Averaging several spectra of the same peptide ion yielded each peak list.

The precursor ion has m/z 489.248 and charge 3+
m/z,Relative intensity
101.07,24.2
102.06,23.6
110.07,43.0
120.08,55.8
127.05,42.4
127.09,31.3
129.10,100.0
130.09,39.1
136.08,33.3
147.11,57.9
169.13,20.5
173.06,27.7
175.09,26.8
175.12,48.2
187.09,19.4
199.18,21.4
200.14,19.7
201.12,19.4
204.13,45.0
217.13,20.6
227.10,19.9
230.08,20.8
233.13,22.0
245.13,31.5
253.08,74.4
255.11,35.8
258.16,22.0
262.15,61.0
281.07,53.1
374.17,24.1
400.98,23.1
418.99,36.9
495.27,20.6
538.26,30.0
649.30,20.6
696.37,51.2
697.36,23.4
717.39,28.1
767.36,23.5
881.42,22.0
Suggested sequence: GDGAILTATQNGYGK (prob. 0.90)
Monoisotopic mass: 1464.7209 Da
Cleavages seen: 6 of 14
Source protein: DNA gyrase subunit A (gyrA, P0AES4)
Protein's organism: Escherichia coli
Residues whose order the peaks leave open: G1-D2, A4-A8, T9-Q10, N11-Y13
Fragment ions: 129.10 y1-H2O; 147.11 y1; 204.13 y2; 130.09 y1-NH3; 136.08 imm(Y); 538.26 y5; 173.06 b2; 101.07 imm(Q); 767.36 y7; 230.08 b3; 649.30 y6-NH3

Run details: The sample comes from Escherichia coli. Ion dissociation was performed by HCD.